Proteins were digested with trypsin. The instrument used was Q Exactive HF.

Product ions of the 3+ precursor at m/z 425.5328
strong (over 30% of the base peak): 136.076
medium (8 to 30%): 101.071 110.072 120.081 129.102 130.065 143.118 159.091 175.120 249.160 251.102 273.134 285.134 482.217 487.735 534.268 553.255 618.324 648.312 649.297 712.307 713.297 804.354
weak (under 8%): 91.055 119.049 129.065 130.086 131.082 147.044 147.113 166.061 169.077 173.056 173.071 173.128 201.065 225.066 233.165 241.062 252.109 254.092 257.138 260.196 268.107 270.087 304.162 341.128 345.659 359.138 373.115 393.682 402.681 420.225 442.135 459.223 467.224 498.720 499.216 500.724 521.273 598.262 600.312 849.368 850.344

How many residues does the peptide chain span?
11 amino acid residues.

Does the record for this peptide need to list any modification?
Yes. Present: carbamidomethylation on C10.

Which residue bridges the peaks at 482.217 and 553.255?
A residue mass of 71.037, that of alanine (A), matches the observed gap of 71.038.

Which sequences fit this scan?
NWGLGGHAFC[+57.0215]R (confidence 0.99)

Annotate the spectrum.
mz,ion
110.072,H immonium
120.081,F immonium
159.091,W immonium
175.120,y1
252.109,internal GGH
273.134,a2
341.128,b3-NH3
345.659,y5^2
402.681,y7^2
459.223,y8^2
482.217,y3
487.735,y9^2
553.255,y4
804.354,y7

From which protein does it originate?
Coagulation factor XII (F12, P00748), residues 257 to 267.

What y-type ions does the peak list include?
y1, y3, y4, y5, y7, y8 and y9.